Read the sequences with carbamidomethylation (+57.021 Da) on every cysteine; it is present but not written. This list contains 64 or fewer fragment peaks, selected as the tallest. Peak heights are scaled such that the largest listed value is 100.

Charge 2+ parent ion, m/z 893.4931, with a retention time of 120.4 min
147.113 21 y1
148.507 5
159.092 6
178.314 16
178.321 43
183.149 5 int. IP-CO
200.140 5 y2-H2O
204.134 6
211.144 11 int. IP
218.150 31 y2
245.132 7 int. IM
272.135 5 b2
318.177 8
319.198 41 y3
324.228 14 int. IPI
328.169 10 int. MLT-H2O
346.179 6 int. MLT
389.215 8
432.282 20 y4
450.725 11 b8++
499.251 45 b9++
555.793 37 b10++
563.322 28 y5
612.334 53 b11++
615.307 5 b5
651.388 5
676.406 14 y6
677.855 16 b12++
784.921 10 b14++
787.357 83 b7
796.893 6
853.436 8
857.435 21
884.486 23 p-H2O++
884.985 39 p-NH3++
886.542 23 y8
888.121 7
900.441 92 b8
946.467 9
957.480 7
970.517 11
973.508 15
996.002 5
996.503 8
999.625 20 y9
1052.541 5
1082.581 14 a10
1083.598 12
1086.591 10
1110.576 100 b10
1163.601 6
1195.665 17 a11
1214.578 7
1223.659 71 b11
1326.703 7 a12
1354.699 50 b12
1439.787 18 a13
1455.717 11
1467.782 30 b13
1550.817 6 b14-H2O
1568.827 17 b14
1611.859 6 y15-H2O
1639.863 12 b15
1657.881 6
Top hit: RDELTGDIPIIMLTAK 0.99
Molecular formula: C78H136N20O25S
Calculated monoisotopic mass: 1784.9706 Da
Matched intensity: 80%
Residues whose order the peaks leave open: R1-D2, E3-T5, G6-D7

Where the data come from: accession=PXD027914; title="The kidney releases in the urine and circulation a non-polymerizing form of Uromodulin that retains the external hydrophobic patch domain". Recorded for this sample: organism: Homo sapiens; method: Orbitrap Fusion Lumos, trypsin digest, EThcD. Enzyme used for proteolysis: trypsin. Which fragmentation method? HCD.